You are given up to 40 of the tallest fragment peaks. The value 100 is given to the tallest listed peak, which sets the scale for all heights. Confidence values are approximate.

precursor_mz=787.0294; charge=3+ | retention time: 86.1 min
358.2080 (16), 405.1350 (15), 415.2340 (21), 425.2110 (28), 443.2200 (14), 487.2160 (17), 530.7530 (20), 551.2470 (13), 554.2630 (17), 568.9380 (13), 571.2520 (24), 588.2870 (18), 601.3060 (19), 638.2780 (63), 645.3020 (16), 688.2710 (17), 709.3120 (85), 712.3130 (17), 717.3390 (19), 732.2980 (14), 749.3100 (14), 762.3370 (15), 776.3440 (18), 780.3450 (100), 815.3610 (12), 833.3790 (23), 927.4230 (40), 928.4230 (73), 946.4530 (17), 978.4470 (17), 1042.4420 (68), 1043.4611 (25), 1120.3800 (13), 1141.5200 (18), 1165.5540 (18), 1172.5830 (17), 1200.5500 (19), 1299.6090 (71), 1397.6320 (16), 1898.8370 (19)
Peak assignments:
  425.2110 b6-H2O
  443.2200 b6
  551.2470 y5
  554.2630 b7-NH3
  571.2520 y11^2
  638.2780 y6
  709.3120 y7
  762.3370 y8-H2O
  780.3450 y8
  815.3610 b9-H2O
  833.3790 b9
  927.4230 y9
  946.4530 b10
  978.4470 y10-CH4SO
  1042.4420 y10
  1043.4611 b11-NH3
  1141.5200 y11
  1200.5500 b13-H2O
  1299.6090 y13
  1898.8370 y18-H2O
ID: GSGAGIQDFINGTVDFAASDAAM[+15.9949]K
Assignment confidence: 90%
Next best: none in contention
PTMs: oxidation on M23
Precursor error: -5.7 ppm
Backbone bonds with an ion: 11 of 23
Neutral mass: 2358.066 Da

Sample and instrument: The protein sample was treated with trypsin for digestion. Mass spectrometer used: timsTOF Pro.